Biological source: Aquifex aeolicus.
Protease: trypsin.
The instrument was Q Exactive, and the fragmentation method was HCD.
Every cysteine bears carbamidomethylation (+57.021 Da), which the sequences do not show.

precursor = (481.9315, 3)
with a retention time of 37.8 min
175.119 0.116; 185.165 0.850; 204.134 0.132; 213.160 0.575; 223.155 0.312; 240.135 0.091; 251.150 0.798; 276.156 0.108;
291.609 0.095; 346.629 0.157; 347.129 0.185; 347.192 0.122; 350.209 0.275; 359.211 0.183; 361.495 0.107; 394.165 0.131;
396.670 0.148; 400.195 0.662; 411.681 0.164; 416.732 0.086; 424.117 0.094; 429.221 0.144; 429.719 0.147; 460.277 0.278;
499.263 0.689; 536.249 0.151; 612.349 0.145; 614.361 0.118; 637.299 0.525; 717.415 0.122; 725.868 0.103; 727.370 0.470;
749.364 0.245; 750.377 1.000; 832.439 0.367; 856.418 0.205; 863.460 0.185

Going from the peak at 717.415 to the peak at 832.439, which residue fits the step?
Observed 115.024, residue mass 115.027, matched to aspartate (D).

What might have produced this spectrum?
#1 RNEVIDEKLAEK (confidence 99%)

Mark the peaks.
276.156 y2, 347.192 y3, 350.209 y6-H2O^2+, 359.211 y6^2+, 400.195 b3, 460.277 y4, 499.263 b4, 612.349 b5, 717.415 y6, 727.370 b6, 832.439 y7, 856.418 b7

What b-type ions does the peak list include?
b3, b4, b5, b6 and b7.

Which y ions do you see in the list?
y2, y3, y4, y6 and y7.

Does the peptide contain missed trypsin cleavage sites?
Yes, 2; the enzyme did not cut after R1 and K8.